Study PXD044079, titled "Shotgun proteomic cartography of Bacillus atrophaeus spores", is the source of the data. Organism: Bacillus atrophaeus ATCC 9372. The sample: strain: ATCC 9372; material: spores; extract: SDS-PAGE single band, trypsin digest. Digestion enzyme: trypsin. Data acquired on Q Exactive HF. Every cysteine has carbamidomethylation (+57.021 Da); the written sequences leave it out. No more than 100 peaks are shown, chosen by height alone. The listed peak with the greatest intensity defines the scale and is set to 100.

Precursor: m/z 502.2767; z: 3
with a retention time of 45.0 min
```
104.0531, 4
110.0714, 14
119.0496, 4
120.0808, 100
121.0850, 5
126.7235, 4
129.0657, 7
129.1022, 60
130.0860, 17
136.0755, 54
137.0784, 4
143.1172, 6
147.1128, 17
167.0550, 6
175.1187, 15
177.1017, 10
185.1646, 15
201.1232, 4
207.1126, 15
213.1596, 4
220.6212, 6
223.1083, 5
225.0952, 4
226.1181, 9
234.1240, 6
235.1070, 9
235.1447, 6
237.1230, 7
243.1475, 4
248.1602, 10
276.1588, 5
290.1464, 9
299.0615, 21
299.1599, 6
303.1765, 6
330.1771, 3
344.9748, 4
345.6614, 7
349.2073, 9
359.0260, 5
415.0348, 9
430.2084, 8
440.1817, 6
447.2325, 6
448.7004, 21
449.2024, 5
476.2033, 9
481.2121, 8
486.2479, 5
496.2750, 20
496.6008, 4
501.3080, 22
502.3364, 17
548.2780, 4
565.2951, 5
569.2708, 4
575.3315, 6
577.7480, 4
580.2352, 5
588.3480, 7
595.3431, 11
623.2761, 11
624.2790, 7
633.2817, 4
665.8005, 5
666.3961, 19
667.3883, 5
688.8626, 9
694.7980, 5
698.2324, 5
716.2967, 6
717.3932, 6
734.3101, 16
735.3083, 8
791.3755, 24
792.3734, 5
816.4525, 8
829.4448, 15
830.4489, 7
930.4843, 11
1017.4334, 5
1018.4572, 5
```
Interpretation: KGFNKTYAVFTTK
Match probability: 99%
Alternatives: none in contention
Modified residues: none; Mass error: -0.2 ppm; Source protein: Processing protease (BATR1942_06235, A0ABM5LWW2); Location: 31-43; Species: Bacillus atrophaeus; Observed mass: 1503.808 Da; Order not fixed by the main ion series: G2-N4, Y7-A8
Fragment matches: imm. F (120.0808), imm. F M+1 (121.0850), y1-H2O (129.1022), y1-NH3 (130.0860), imm. Y (136.0755), imm. Y M+1 (137.0784), y1 (147.1128), y2 (248.1602), b6-NH3++ (330.1771), y3 (349.2073), b4-NH3 (430.2084), b4 (447.2325), y4 (496.2750), p-NH3+++ (496.6008), b5 (575.3315), y5 (595.3431), y12++ (688.8626), y7 (829.4448), y7 M+1 (830.4489), y8 (930.4843)